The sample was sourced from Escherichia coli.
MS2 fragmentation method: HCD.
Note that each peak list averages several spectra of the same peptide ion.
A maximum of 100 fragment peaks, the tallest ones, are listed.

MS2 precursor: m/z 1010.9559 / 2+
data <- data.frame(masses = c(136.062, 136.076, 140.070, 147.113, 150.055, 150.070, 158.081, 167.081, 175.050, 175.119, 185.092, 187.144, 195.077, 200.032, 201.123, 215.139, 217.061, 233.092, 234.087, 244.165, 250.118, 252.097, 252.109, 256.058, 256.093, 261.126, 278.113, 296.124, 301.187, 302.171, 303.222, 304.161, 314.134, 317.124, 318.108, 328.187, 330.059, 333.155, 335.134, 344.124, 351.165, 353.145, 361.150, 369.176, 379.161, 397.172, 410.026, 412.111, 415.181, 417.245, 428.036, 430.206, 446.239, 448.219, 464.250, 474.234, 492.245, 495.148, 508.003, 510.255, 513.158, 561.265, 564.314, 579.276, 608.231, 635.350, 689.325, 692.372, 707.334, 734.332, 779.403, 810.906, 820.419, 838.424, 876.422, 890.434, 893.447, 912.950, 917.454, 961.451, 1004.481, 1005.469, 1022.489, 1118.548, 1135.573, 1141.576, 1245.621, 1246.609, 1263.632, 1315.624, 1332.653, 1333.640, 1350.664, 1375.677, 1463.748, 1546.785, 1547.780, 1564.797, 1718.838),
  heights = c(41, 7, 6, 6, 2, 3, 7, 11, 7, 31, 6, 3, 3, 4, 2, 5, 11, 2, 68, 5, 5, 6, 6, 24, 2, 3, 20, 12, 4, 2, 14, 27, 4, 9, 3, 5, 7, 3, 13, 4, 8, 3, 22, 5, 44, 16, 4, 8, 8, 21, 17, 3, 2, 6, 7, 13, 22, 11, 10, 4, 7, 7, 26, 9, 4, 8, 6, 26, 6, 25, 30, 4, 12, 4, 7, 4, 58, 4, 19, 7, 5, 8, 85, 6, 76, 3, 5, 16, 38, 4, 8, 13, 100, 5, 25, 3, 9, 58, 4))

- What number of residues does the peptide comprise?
  Length: 17 residues.

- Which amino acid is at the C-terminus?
  Arginine, symbol R.

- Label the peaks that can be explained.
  {"175.119": "y1 +R", "304.161": "y2 +E", "417.245": "y3 +I", "564.314": "y4 +F", "635.350": "y5 +A", "692.372": "y6 +G", "779.403": "y7 +S", "893.447": "y8 +N", "1022.489": "y9 +E", "1135.573": "y10 +L", "1263.632": "y11 +Q", "1350.664": "y12 +S", "1463.748": "y13 +L", "1564.797": "y14 +T", "876.422": "y8-NH3", "1004.481": "y9-H2O", "1005.469": "y9-NH3", "1118.548": "y10-NH3", "1245.621": "y11-H2O", "1246.609": "y11-NH3", "1332.653": "y12-H2O", "1333.640": "y12-NH3", "1546.785": "y14-H2O", "1547.780": "y14-NH3", "838.424": "y15-NH3^2", "187.144": "int(TL-CO)", "201.123": "int(LS)", "215.139": "int(TL)", "302.171": "int(TLS)"}

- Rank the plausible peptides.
    M(+15.99)T(+79.97)QTLSQLENSGAFIER (0.98)

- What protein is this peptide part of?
  Glycine dehydrogenase (decarboxylating) (gcvP, P33195), residues 1 to 17.

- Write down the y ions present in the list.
  y1, y2, y3, y4, y5, y6, y7, y8, y9, y10, y11, y12, y13 and y14.

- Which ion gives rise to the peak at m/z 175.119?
  The annotation at m/z 175.119 is y1, which stands for the last residue (R), charge 1+.